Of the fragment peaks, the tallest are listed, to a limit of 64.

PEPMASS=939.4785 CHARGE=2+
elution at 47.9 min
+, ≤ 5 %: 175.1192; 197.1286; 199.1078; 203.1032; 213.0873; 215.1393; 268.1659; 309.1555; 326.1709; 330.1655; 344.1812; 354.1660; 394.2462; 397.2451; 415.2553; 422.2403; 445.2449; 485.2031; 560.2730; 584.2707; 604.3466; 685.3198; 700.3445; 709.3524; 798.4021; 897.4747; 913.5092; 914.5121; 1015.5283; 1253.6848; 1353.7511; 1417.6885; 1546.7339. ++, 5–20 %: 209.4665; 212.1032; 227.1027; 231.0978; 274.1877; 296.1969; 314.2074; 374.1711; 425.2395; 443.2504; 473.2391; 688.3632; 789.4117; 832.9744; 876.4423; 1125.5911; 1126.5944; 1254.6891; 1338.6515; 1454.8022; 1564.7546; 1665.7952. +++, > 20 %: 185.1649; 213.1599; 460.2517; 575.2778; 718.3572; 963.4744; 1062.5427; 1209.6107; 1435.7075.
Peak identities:
175.1192 → y(1)
274.1877 → y(2)
460.2517 → y(4)
575.2778 → y(5)
688.3632 → y(6)
789.4117 → y(7)
876.4423 → y(8)
963.4744 → y(9)
1062.5427 → y(10)
1209.6107 → y(11)
1338.6515 → y(12)
1435.7075 → y(13)
718.3572 → y(13)^2
1564.7546 → y(14)
1665.7952 → y(15)
213.1599 → b(2)
314.2074 → b(3)
443.2504 → b(4)
473.2391 → y(9)-H2O^2
1417.6885 → y(13)-H2O
709.3524 → y(13)-H2O^2
1546.7339 → y(14)-H2O
296.1969 → b(3)-H2O
425.2395 → b(4)-H2O
798.4021 → b(7)-H2O
897.4747 → b(8)-H2O
185.1649 → a(2)
415.2553 → a(4)
197.1286 → LT-H2O internal
199.1078 → EP-CO internal
203.1032 → TE-CO internal
213.0873 → TE-H2O internal
215.1393 → LT internal
227.1027 → EP internal
231.0978 → TE internal
326.1709 → LTE-H2O internal
330.1655 → TIN(deam) internal
344.1812 → LTE internal
374.1711 → PEF internal
560.2730 → PEFVS internal
Peptide call: VLTEPEFVSSTIN(deam)GEVR
Certainty: 99%
Modified residues: deamidation on N13
Elemental formula: C82H132N20O30
Theoretical neutral mass: 1876.9418 Da
Precursor mass error: +0.3 ppm
Bonds covered: 14 of 16
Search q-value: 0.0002
From protein: Sll0606 protein (sll0606, Q55723)
Organism: Synechocystis sp.
Measured neutral mass: 1876.942 Da

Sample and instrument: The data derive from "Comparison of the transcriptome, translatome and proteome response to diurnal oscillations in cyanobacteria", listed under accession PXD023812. The origin of the sample is Synechocystis sp. PCC 6803 substr. GT-I. Sample details: strain: PCC 6803 substrain GT-I; material: cells; medium: BG-11; setting: turbidostat photobioreactor, artificial day-night light regime, 7% CO2. Proteins were proteolysed with trypsin. Fragmentation by HCD; spectra measured on Q Exactive HF.